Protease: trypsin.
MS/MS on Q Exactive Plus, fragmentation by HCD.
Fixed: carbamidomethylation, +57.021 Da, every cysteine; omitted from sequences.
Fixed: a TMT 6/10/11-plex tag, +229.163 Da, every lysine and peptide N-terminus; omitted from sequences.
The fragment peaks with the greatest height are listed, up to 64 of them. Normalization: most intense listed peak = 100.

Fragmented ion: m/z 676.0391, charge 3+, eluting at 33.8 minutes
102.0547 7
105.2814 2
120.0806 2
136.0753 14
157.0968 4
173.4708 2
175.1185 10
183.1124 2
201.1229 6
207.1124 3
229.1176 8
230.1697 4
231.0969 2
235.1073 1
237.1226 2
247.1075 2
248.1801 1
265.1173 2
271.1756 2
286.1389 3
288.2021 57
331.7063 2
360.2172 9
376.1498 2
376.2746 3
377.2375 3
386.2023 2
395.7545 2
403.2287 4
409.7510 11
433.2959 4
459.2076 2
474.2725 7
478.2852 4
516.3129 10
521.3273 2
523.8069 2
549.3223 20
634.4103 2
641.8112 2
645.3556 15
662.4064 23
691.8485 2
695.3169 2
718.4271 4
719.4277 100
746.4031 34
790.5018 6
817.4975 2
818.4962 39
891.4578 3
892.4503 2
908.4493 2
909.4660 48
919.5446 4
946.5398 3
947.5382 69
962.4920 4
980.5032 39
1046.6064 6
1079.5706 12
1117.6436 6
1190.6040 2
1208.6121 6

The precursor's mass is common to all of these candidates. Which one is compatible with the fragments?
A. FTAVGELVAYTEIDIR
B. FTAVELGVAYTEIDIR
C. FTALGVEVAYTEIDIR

C

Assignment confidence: very strong, 99%
Labelled peaks:
102.0547 → immonium E
120.0806 → immonium F
136.0753 → immonium Y
157.0968 → internal GV
175.1185 → y(1)
201.1229 → internal VE-28
207.1124 → internal AY-28
229.1176 → internal VE
230.1697 → cleaved tag
231.0969 → internal TE
235.1073 → internal AY
237.1226 → internal YT-28
247.1075 → internal YT-18
265.1173 → internal YT
271.1756 → y(2)-17
286.1389 → internal GVE
288.2021 → y(2)
377.2375 → b(1)
386.2023 → y(3)-17
403.2287 → y(3)
459.2076 → internal TEID
478.2852 → b(2)
516.3129 → y(4)
521.3273 → a(3)
549.3223 → b(3)
634.4103 → a(4)
645.3556 → y(5)
662.4064 → b(4)
719.4277 → b(5)
746.4031 → y(6)
790.5018 → a(6)
818.4962 → b(6)
891.4578 → y(7)-18
909.4660 → y(7)
919.5446 → a(7)
947.5382 → b(7)
962.4920 → y(8)-18
980.5032 → y(8)
1046.6064 → b(8)
1079.5706 → y(9)
1117.6436 → b(9)
1190.6040 → y(10)-18
1208.6121 → y(10)